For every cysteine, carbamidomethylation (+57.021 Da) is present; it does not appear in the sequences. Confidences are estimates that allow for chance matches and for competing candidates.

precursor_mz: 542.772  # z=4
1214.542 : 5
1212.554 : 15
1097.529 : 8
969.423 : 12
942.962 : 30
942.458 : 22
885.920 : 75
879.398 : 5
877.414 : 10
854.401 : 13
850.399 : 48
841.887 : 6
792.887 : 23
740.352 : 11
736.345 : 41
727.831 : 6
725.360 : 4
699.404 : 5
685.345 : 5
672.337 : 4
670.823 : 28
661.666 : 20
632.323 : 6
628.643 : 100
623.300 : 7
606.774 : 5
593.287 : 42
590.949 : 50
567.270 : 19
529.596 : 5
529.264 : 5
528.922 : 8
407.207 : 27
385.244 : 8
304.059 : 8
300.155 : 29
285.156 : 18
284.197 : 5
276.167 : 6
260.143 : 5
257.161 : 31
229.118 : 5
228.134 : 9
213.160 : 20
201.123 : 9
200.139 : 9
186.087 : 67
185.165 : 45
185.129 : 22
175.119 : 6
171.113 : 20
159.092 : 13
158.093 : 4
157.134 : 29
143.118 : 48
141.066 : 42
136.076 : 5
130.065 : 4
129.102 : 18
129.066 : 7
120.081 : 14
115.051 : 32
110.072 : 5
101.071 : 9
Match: GGAVLADIMKDKDNFWMTR, 99%
Modified residues: none
Cleavages seen: 17 of 18
Taxon: Homo sapiens
Observed mass: 2167.059 Da
Order not fixed by the main ion series: none
Annotation: 628.643: y15³⁺; 885.920: y14²⁺; 186.087: b3; 590.949: y14³⁺; 143.118: int AV-CO; 850.399: y13²⁺; 185.165: int VL-CO; 593.287: y4; 736.345: y11²⁺; 115.051: b2; 257.161: a4; 942.962: y15²⁺ iso1; 157.134: int LA-CO; 300.155: int LAD; 670.823: y10²⁺; 407.207: y3; 792.887: y12²⁺; 185.129: int LA; 942.458: y15²⁺; 213.160: int VL; 171.113: int AV; 661.666: y16³⁺; 567.270: y13³⁺; 285.156: b4; 1212.554: y9; 120.081: imm F; 159.092: imm W; 854.401: y6; 969.423: y7; 740.352: y5; 877.414: y14-NH3²⁺; 201.123: int DI-CO; 101.071: int GA-CO; 228.134: int GAV; 528.922: y12³⁺; 1097.529: y8; 129.066: int GA; 841.887: y13-NH3²⁺; 727.831: y11-NH3²⁺; 175.119: y1; 276.167: y2; 260.143: int MK; 606.774: y9²⁺; 229.118: int DI; 284.197: int AVL; 685.345: y17³⁺; 158.093: a3

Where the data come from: The sample material stems from Homo sapiens. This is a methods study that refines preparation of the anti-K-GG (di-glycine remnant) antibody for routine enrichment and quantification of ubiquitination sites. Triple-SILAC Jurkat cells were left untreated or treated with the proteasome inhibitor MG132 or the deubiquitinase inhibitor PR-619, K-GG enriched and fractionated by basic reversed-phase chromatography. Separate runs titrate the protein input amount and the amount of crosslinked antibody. Sample details: strain: Jurkat; extract: K-GG peptide immunoprecipitation; method: SILAC triple labelling (light/medium/heavy), basic reversed-phase fractionation; fraction: basic reversed-phase fraction 3. Tandem mass spectra were obtained by HCD.